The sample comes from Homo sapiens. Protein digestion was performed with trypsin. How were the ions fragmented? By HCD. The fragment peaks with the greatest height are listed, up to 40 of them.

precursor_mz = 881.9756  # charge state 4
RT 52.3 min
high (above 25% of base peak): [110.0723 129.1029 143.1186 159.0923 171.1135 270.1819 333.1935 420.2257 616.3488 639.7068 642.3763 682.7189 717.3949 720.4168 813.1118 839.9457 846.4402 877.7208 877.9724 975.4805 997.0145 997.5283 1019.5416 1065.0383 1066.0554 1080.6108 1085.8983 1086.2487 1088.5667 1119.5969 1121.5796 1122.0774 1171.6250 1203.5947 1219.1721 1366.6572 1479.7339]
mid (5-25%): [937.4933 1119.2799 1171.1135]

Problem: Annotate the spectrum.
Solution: 333.19: y2, 420.23: y3, 616.35: y5, 717.39: y6, 846.44: y7, 975.48: y8, 1088.57: y9, 1203.59: y10, 1366.66: y11, 1479.73: y12, 1065.04: y18²⁺, 1121.58: y19²⁺, 1171.11: y20²⁺, 1085.90: y28³⁺, 171.11: b2, 270.18: b3, 642.38: b12²⁺, 639.71: b18³⁺, 682.72: b19³⁺, 720.42: b20³⁺, 1219.17: b22²⁺, 813.11: b22³⁺, 129.10: y1-H2O, 143.12: a2, 877.72: p-NH3⁴⁺, 110.07: immonium H, 159.09: immonium W, 877.97: p-NH3⁴⁺ isotope, 1122.08: y19²⁺ isotope, 1171.63: y20²⁺ isotope

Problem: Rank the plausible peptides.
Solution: GLVSIKDKSQQVIVQGVHELYDLEETPVSWK (confident, 99%)

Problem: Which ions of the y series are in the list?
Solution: y2, y3, y5, y6, y7, y8, y9, y10, y11, y12, y18, y19, y20 and y28.